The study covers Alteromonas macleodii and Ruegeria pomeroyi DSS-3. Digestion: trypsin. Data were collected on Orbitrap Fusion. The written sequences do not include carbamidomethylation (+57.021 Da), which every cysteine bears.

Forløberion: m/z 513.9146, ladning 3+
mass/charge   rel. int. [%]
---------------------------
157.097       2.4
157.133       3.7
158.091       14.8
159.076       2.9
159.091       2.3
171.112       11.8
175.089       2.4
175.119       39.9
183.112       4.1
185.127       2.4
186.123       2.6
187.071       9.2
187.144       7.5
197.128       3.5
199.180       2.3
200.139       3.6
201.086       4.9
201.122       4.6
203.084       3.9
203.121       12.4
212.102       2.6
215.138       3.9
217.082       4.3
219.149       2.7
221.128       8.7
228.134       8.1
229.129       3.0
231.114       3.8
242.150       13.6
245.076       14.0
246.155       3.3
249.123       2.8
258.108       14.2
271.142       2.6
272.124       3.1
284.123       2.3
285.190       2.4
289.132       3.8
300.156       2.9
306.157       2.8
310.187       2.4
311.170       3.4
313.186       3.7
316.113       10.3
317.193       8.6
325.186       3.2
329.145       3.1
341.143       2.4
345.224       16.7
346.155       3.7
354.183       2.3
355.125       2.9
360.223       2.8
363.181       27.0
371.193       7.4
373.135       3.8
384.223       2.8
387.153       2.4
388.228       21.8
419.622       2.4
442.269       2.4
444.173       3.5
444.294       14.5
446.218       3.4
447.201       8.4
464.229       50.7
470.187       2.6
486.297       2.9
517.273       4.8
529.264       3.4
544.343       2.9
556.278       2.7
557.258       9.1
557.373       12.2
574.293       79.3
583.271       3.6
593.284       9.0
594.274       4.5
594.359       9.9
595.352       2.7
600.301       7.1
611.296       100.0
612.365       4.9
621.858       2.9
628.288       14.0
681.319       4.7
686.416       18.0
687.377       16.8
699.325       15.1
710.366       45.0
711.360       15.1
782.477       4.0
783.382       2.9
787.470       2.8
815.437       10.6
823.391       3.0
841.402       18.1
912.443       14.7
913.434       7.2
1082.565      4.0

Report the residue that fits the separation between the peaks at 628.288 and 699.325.
The residue matching the gap of 71.037 is alanine (A), residue mass 71.037.

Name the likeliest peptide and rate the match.
#1 AADEAGLAMVFTGMR [99%]

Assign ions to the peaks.
int(LA-28): 157.133
y1-17: 158.091
int(TG): 159.076
int(GL): 171.112
int(AM-28): 175.089
y1: 175.119
int(LA): 185.127
int(AD): 187.071
int(EA): 201.086
int(AM): 203.084
int(MV-28): 203.121
int(DE-28): 217.082
int(FT-28): 221.128
int(MV): 231.114
int(AGL): 242.150
int(DE): 245.076
int(FT): 249.123
b3: 258.108
y2-17: 289.132
y2: 306.157
int(AGLA): 313.186
int(ADE): 316.113
y3-17: 346.155
y3: 363.181
int(EAGL): 371.193
int(DEAG): 373.135
b4: 387.153
y4-18: 446.218
y4-17: 447.201
y4: 464.229
y5-18: 593.284
y5-17: 594.274
a7: 600.301
y5: 611.296
b7: 628.288
b8-18: 681.319
b8: 699.325
y6: 710.366
y7-18: 823.391
y7: 841.402
y8: 912.443
Looks chimeric with: QVTILGLGALGEAAAR (3+, m/z 513.97): b2 228.134, y2 246.155, y3 317.193, y4 388.228, b4 442.269, y5 517.273, y6 574.293, y7 687.377, b8 782.477, y9 815.437